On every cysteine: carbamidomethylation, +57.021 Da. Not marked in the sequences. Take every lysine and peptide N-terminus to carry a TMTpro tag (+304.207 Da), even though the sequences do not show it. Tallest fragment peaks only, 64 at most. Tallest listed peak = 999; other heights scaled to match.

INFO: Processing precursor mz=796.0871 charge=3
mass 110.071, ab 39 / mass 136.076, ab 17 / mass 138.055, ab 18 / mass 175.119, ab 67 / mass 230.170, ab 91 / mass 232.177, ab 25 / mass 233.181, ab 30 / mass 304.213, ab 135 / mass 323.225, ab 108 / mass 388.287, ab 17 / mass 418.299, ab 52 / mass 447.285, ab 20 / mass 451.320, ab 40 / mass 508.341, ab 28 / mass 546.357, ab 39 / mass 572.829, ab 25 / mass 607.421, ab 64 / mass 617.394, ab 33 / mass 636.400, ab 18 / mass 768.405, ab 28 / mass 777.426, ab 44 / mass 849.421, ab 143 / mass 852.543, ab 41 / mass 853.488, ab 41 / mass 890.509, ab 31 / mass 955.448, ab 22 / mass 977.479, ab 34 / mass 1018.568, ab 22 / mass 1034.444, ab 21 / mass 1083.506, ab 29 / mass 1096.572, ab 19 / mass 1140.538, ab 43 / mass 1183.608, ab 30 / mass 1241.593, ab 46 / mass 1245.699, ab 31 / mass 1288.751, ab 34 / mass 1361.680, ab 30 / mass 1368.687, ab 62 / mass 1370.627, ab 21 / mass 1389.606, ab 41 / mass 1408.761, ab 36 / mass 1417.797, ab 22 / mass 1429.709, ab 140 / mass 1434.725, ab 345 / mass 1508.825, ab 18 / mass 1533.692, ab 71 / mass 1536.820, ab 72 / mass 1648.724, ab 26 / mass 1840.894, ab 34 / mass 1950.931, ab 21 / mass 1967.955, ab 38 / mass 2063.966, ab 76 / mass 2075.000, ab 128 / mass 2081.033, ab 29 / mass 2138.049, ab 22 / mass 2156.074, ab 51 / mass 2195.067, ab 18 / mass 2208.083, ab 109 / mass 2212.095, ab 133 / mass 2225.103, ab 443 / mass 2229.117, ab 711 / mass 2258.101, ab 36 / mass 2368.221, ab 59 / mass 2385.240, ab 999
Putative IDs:
#1 LQACLQGQSGADMDKR - 0.99
Formula: C86[13C]14H170N26[15N]4O32S2; Calculated monoisotopic mass: 2385.2390 Da; Matched intensity: 13%; Protein: SH3 domain-binding protein 1 (Sh3bp1, D3ZFJ3); Residues the ladder does not order: G7-Q8, G10-D12, M13-D14
Peak annotations:
175.119: y1
304.213: y2 2+
418.299: b1
546.357: b2
607.421: y2
617.394: b3
777.426: b4
853.488: y4
890.509: b5
1018.568: b6
1096.572: y7
1183.608: y8
1368.687: y10
1840.894: y14
1950.931: y15-H2O

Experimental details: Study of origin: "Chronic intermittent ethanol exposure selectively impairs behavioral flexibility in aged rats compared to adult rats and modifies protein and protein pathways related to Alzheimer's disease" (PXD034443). Organism(s): Rattus norvegicus. Sample conditions: material: hippocampus; time: young adult (8 weeks old at start); tmt mix: ethanol gavage and water gavage rats; fraction: 5. Cleavage enzyme: trypsin. Acquisition was done on Q Exactive HF.